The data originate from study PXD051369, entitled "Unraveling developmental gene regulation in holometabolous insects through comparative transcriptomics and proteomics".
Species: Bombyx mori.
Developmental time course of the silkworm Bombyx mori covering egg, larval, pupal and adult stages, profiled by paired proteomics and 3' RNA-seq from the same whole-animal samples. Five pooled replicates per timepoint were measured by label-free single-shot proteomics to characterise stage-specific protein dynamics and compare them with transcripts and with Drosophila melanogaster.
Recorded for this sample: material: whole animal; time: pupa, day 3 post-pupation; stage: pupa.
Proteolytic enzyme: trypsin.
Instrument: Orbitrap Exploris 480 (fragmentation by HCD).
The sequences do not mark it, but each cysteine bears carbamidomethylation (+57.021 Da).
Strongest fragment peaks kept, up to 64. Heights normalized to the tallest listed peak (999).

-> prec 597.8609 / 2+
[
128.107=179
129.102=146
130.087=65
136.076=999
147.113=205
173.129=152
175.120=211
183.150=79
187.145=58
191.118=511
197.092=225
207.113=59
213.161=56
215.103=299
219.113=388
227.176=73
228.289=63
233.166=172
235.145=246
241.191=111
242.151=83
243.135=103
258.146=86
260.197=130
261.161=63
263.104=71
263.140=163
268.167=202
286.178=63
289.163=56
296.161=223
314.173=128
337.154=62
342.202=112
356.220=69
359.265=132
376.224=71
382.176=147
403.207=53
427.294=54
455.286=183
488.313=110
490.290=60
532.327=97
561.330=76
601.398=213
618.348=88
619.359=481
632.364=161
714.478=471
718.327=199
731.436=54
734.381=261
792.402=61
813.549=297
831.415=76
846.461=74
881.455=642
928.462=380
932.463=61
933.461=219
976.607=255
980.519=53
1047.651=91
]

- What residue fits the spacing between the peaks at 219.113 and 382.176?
  Delta = 163.063; match: tyrosine (Y) (residue mass 163.063).

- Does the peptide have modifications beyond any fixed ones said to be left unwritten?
  No modifications to list.

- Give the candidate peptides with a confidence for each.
  FAYVILEVLK
How sure: high

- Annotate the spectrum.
  129.102 [y1-H2O], 130.087 [y1-NH3], 136.076 [immonium Y], 147.113 [y1], 191.118 [a2], 219.113 [b2], 260.197 [y2], 342.202 [int. LEV], 356.220 [int. ILE], 359.265 [y3], 376.224 [int. YVI], 382.176 [b3], 455.286 [int. VILE], 488.313 [y4], 601.398 [y5], 714.478 [y6], 813.549 [y7], 976.607 [y8], 1047.651 [y9]